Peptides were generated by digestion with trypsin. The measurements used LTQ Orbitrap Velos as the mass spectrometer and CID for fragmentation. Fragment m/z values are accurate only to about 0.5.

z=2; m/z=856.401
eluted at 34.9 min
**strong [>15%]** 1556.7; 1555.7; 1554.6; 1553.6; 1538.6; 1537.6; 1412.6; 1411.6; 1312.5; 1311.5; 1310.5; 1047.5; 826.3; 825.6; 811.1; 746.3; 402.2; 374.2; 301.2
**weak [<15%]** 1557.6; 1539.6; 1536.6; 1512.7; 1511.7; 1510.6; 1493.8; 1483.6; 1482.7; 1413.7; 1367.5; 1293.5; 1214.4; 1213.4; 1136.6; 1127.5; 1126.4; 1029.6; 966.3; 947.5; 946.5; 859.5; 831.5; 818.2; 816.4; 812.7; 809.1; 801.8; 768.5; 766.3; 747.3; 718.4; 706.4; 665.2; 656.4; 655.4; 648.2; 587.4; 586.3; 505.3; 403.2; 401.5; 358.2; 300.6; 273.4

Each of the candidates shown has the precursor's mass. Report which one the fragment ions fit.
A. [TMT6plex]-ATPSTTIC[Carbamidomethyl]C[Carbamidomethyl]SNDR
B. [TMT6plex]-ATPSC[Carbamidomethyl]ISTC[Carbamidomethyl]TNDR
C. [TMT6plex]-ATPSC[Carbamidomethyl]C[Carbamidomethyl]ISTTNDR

Candidate B, [TMT6plex]-ATPSC[Carbamidomethyl]ISTC[Carbamidomethyl]TNDR.

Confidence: 99%
Peak assignments: 301.2 [b1]; 374.2 [a2]; 402.2 [b2]; 403.2 [b2 13C]; 505.3 [y4]; 586.3 [b4]; 648.2 [y5-NH3]; 665.2 [y5]; 706.4 [y12²⁺]; 718.4 [a5]; 746.3 [b5]; 747.3 [b5 13C]; 766.3 [y6]; 831.5 [a6]; 859.5 [b6]; 946.5 [b7]; 947.5 [b7 13C]; 966.3 [y8]; 1029.6 [b8-H2O]; 1047.5 [b8]; 1126.4 [y9]; 1127.5 [y9 13C]; 1213.4 [y10]; 1293.5 [y11-NH3]; 1310.5 [y11]; 1311.5 [y11 13C]; 1411.6 [y12]; 1412.6 [y12 13C]; 1537.6 [b12]; 1538.6 [b12 13C]